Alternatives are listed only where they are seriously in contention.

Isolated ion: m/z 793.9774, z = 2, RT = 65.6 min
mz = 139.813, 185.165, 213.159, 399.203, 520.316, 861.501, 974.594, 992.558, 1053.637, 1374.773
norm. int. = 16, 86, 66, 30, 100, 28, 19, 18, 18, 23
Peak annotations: y4 = 520.32, y7 = 861.50, y8 = 974.59, y12 = 1374.77, b2 = 213.16, a2 = 185.17
First choice: VLADTLLDLLPLYK, probability 0.90
PTMs: none; Calculated monoisotopic mass: 1585.9331 Da; Precursor mass error: +4.5 ppm; Cleavages seen: 4 of 13; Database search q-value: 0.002; Protein: PCI domain-containing protein (NEZAVI_LOCUS6832, A0A9P0MJS3); Neutral mass: 1585.940 Da

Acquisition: The sample under study is from Nezara viridula. Recorded for this sample: material: salivary glands; sex and stage: mature female; extract: soluble protein extract, trypsin digest. Enzymatic digestion was performed using trypsin. The instrument in this experiment was Q Exactive Plus.